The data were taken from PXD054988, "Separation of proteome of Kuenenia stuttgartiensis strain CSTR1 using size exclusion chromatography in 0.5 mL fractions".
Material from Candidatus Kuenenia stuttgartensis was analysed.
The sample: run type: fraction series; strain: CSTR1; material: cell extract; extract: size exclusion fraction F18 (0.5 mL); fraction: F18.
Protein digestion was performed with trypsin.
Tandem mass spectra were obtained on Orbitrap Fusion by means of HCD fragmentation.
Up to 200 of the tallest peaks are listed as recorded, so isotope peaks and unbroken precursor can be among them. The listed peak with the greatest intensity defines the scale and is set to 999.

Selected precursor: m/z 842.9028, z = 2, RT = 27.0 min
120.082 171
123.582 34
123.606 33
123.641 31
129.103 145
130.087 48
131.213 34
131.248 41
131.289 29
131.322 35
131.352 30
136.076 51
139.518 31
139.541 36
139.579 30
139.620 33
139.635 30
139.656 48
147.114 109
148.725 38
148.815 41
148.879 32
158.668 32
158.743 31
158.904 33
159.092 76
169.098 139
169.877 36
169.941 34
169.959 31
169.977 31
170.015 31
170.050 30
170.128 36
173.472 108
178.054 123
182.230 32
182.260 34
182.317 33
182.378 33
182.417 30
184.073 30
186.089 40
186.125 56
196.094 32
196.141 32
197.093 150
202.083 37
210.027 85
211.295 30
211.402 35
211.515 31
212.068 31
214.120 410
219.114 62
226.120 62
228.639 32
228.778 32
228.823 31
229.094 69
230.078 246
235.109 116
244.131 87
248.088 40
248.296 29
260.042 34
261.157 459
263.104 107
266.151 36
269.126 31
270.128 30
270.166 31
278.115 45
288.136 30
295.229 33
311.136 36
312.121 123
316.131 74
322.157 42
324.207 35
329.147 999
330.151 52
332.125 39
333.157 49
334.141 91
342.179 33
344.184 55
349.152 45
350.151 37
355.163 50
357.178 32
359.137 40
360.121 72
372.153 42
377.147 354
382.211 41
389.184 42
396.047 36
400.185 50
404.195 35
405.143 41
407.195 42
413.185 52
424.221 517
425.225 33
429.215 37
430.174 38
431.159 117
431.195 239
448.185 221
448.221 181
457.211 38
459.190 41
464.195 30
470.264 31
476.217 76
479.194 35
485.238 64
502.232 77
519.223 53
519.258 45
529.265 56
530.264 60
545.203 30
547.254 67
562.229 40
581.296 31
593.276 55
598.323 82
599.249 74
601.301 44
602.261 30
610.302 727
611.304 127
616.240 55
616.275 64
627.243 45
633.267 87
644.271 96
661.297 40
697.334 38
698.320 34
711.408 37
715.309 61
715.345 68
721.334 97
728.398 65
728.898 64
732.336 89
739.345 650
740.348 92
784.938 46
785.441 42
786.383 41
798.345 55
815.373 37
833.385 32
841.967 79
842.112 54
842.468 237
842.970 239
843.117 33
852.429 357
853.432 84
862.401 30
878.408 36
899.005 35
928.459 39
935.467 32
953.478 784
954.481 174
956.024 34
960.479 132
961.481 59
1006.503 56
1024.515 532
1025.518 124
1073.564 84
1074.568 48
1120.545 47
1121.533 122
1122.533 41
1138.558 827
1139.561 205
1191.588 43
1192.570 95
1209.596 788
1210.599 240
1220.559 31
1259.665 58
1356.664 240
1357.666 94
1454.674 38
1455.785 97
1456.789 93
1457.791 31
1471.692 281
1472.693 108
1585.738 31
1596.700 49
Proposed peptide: VNDFANATIEWYNK
How sure: secure
Alternatives: none close
Mods: none
Elemental formula: C77H109N19O24
Calculated monoisotopic mass: 1683.7893 Da
Share of listed intensity explained: 68%
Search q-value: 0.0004
From protein: Dissimilatory sulfite reductase (Desulfoviridin), alpha and beta subunits (asrC, Q1Q5M8)
Precursor neutral mass: 1683.791 Da
Residues whose order the peaks leave open: none
Fragment ions: 120.082 F immonium, 129.103 y1-H2O, 130.087 y1-NH3, 136.076 Y immonium, 147.114 y1, 159.092 W immonium, 186.089 int. AN, 186.125 a2, 197.093 b2-NH3, 202.083 int. ND-CO, 214.120 b2, 219.114 int. FA, 230.078 int. ND, 235.109 int. DF-CO, 244.131 y2-NH3, 261.157 y2, 263.104 int. DF, 278.115 int. YN, 288.136 int. EW-CO, 311.136 b3-H2O, 312.121 b3-NH3, 316.131 int. EW, 322.157 int. WY-CO, 329.147 b3, 330.151 b3 iso1, 333.157 int. FAN, 334.141 int. DFA, 344.184 int. TIE, 350.151 int. WY, 377.147 int. NDF, 404.195 int. FANA, 407.195 y3-NH3, 424.221 y3, 425.225 y3 iso1, 429.215 int. IEW, 448.185 int. NDFA, 448.221 a4, 459.190 b4-NH3, 464.195 int. WYN, 476.217 b4, 479.194 int. EWY, 519.258 a5, 530.264 int. TIEW, 547.254 b5, 593.276 y4-NH3, 610.302 y4, 611.304 y4 iso1, 644.271 b6-NH3, 661.297 b6, 715.309 b7-NH3, 721.334 y5-H2O, 732.336 b7, 739.345 y5, 740.348 y5 iso1, 815.373 b8-H2O, 833.385 b8, 852.429 y6, 853.432 y6 iso1, 928.459 b9-H2O, 935.467 y7-H2O, 953.478 y7, 954.481 y7 iso1, 1006.503 y8-H2O, 1024.515 y8, 1025.518 y8 iso1, 1120.545 y9-H2O, 1121.533 y9-NH3, 1122.533 y9-NH3 iso1, 1138.558 y9, 1139.561 y9 iso1, 1191.588 y10-H2O, 1192.570 y10-NH3, 1209.596 y10, 1210.599 y10 iso1, 1356.664 y11, 1357.666 y11 iso1, 1454.674 y12-NH3, 1471.692 y12, 1472.693 y12 iso1, 1585.738 y13